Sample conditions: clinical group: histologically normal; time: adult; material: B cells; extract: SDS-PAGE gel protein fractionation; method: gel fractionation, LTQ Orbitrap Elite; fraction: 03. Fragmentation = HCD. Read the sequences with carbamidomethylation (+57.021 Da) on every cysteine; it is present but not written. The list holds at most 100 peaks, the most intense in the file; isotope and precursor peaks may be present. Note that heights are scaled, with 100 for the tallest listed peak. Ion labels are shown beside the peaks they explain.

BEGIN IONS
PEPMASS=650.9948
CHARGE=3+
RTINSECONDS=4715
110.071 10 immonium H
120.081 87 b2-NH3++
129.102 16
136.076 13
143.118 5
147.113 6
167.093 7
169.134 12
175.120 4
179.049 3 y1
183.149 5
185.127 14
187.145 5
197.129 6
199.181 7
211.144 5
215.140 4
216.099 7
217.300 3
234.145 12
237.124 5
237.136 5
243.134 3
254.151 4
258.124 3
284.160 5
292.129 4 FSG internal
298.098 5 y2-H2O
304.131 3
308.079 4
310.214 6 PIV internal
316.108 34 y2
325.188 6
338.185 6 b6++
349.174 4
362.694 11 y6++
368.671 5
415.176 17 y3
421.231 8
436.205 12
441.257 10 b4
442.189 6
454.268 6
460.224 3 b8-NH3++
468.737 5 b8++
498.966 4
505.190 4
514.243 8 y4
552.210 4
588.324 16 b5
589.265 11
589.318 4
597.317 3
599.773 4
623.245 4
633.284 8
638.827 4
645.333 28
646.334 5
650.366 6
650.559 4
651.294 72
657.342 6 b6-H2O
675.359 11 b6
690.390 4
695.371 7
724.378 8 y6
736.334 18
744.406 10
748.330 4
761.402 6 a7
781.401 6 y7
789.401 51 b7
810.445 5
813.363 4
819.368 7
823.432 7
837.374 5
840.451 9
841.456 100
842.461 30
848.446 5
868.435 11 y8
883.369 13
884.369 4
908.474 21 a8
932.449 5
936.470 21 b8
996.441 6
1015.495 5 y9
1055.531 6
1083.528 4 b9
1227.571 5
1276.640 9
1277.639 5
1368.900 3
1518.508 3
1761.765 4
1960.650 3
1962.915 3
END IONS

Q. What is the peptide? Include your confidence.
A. RVNAFSNFFSGPIVVHC 99%

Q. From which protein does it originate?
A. Receptor-type tyrosine-protein phosphatase C (PTPRC, P08575), residues 837 to 853.

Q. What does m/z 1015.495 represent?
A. Peak at m/z 1015.495, assigned y9: the last 9 residues (FSGPIVVHC), charge 1+.